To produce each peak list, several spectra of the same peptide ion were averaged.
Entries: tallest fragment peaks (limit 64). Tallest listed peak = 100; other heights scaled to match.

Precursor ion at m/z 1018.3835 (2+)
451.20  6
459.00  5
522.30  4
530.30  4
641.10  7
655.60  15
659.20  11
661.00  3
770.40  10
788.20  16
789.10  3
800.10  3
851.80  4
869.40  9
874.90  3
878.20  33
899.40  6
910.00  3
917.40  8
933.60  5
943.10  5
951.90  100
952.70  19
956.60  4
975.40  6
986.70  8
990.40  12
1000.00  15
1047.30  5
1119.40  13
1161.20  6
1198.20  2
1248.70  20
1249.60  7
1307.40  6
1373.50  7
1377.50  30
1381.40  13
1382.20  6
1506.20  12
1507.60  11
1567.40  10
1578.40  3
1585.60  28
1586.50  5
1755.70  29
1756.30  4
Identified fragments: 451.20 (y4) | 917.40 (y8) | 1377.50 (y12) | 530.30 (b5) | 659.20 (b6 +E) | 788.20 (b7 +E) | 990.40 (b9 +SD) | 1119.40 (b10 +E) | 1381.40 (b12 +DM[+15.9949]) | 1585.60 (b14 +GF) | 1755.70 (b16 +GL) | 899.40 (y8-H2O) | 641.10 (b6-H2O) | 770.40 (b7-H2O) | 1567.40 (b14-H2O) | 789.10 (b7 13C) | 1586.50 (b14 13C)
Match: EEEAAEESDEDM[+15.9949]GFGLFD, very strong
Modifications: oxidation on M12
Formula: C84H118N18O39S
Calculated mass: 2034.7524 Da
Explained intensity: 39%
Protein: Large ribosomal subunit protein P2B (rpp202, P17478)

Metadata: Organism: Schizosaccharomyces pombe. Fragmentation | CID. The fragment scans are low resolution (about ±0.5 m/z).